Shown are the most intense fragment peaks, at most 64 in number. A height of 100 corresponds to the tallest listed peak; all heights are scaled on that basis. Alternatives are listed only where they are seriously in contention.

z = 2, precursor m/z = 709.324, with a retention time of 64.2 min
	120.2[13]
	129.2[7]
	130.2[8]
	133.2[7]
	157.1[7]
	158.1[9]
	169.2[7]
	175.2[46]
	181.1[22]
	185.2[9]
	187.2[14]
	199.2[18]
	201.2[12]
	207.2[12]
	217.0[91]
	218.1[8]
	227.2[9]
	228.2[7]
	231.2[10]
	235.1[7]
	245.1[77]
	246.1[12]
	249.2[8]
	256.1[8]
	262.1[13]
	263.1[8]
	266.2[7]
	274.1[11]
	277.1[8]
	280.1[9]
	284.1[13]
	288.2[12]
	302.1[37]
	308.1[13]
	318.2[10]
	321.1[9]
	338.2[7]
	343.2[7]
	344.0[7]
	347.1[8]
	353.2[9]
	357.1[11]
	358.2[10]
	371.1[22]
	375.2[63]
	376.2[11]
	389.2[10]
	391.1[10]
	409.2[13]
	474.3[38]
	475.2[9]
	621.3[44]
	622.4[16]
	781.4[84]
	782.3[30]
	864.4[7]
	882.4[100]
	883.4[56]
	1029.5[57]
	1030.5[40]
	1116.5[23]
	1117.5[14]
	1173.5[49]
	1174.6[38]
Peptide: DEGSFTC(cam)FVSIR, 99%
Modifications: carbamidomethylation on C7
Protein match: CD276 antigen (CD276, Q5ZPR3)
Species: Homo sapiens
Marked peaks: 157.1 (y1-H2O); 158.1 (y1-NH3); 175.2 (y1); 217.0 (a2); 227.2 (b2-H2O); 245.1 (b2); 274.1 (a3); 284.1 (b3-H2O); 288.2 (y2); 302.1 (b3); 357.1 (y3-H2O); 371.1 (b4-H2O); 375.2 (y3); 376.2 (y3 isotope); 389.2 (b4); 391.1 (y6++); 474.3 (y4); 475.2 (y4 isotope); 621.3 (y5); 622.4 (y5 isotope); 781.4 (y6); 782.3 (y6 isotope); 864.4 (y7-H2O); 882.4 (y7); 883.4 (y7 isotope); 1029.5 (y8); 1030.5 (y8 isotope); 1116.5 (y9); 1117.5 (y9 isotope); 1173.5 (y10); 1174.6 (y10 isotope)

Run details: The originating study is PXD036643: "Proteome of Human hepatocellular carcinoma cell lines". Sample organism: Homo sapiens. Conditions of this sample: run type: fraction series; strain: HCCLM3; material: cultured cells; health: hepatocellular carcinoma; medium: DMEM with 10% fetal bovine serum; extract: whole-cell lysate tryptic peptides, high-pH reversed-phase fractionated; fraction: 4. Digestion was done with trypsin. MS instrument: Q Exactive HF | fragmentation: HCD. Fragment m/z values are accurate only to about 0.5.